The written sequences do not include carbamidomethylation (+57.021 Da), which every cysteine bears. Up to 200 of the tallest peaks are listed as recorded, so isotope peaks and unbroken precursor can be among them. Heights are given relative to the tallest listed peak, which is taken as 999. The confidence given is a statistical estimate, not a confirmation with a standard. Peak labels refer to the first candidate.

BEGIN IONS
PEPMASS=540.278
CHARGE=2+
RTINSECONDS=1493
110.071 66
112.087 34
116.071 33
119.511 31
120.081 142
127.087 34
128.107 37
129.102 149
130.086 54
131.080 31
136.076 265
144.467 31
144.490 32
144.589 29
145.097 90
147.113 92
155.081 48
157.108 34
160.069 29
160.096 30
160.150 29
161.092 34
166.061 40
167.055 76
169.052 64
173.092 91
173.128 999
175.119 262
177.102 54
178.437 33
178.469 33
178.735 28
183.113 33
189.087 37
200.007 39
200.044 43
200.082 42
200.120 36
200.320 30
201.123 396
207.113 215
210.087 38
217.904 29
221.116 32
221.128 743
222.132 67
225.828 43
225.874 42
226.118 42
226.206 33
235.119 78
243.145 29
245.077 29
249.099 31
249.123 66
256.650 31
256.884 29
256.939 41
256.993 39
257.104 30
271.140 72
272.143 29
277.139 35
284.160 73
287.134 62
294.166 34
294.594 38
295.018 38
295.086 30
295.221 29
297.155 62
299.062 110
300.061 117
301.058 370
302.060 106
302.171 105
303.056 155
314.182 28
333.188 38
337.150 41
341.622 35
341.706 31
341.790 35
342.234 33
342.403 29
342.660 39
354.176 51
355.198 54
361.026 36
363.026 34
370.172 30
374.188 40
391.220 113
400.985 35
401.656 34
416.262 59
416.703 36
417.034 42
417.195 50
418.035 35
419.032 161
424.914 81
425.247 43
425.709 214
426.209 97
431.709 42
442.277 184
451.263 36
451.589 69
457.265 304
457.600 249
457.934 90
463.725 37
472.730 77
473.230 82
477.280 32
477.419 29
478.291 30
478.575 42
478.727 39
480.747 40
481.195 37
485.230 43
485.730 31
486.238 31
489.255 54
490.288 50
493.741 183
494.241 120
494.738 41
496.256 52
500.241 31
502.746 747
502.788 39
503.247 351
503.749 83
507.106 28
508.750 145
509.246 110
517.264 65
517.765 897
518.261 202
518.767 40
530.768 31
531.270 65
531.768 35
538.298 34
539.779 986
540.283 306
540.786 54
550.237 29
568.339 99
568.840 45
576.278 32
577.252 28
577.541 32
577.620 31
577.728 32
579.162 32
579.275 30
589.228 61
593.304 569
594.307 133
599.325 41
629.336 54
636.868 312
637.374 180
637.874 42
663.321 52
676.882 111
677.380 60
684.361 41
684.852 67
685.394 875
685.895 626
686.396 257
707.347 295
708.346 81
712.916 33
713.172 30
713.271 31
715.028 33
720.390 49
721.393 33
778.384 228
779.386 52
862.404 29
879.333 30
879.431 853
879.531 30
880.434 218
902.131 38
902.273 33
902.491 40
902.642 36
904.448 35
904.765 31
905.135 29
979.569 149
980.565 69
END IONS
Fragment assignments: 175.119 -> y1 +R | 333.188 -> y3 +AS | 496.256 -> y4 +Y | 593.304 -> y5 +P | 297.155 -> y5^2+ | 707.347 -> y6 +N | 354.176 -> y6^2+ | 778.384 -> y7 +A | 879.431 -> y8 +T | 201.123 -> b2 +TV | 302.171 -> b3 +T | 157.108 -> y1-H2O | 576.278 -> y5-NH3 | 862.404 -> y8-NH3 | 431.709 -> y8-NH3^2+ | 480.747 -> y9-H2O^2+ | 183.113 -> b2-H2O | 284.160 -> b3-H2O | 355.198 -> b4-H2O | 173.128 -> a2 | 531.270 -> precursor-H2O^2+ | 287.134 -> internal TAN | 112.087 -> Imm-R-NH3 | 136.076 -> Imm-Y | 531.768 -> precursor-H2O^2+ iso1 | 594.307 -> y5 iso1 | 708.346 -> y6 iso1 | 779.386 -> y7 iso1 | 880.434 -> y8 iso1
Best match: TVTANPYASR - 99%
Calculated mass: 1078.5407 Da
Intensity explained: 25%
Bonds covered: 7 of 9
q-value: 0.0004
Stretches of unproven order: T1-V2, A8-S9

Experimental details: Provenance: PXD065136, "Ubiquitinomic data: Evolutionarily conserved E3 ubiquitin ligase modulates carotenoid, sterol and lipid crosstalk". Species: Phaffia rhodozyma. Sample details: strain: CBS 6938; material: cells; time: 12 h culture; extract: K-ε-GG ubiquitin remnant peptide enrichment. Digestion was done with trypsin. Fragment spectra were generated by HCD and measured on Q Exactive HF-X.